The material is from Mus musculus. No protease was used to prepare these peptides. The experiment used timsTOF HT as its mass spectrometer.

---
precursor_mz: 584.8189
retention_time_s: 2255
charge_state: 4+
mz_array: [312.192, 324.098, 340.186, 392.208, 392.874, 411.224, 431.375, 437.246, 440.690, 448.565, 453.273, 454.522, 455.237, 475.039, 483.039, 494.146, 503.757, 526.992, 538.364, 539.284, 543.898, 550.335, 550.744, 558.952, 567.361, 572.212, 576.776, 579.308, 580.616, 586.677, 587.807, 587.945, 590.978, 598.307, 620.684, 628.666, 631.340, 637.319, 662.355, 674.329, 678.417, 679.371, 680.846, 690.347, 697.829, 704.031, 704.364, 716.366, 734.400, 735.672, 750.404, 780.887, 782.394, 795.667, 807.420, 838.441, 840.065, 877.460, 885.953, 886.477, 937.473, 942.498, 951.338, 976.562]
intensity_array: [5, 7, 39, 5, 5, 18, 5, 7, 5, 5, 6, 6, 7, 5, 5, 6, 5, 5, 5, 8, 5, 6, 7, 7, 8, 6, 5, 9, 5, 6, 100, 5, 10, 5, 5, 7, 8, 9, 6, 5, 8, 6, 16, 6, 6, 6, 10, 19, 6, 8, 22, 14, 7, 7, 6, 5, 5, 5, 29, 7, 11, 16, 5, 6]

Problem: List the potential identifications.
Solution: ILPELPLEAWPATDKTKREE (confidence 99%)

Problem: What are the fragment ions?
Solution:
y10^2 587.807
int(LPE) 340.186
y15^2 885.953
y12^2 716.366
int(PLEA) 411.224
y16^2 942.498
y11^2 680.846
y13^2 780.887
y18^3 isotope 704.364
y15^3 590.978
y9^2 539.284
y16^3 628.666
b9 976.562
b4 453.273
y18^3 704.031
y5 662.355
int(PELPLE) 679.371
y10^3 392.208
y8^2 503.757

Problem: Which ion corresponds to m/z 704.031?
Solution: The annotation at m/z 704.031 is y18^3, which stands for the last 18 residues (PELPLEAWPATDKTKREE), charge 3+.

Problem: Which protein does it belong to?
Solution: Amelogenin, X isoform (Amelx, P63277), residues 189 to 208.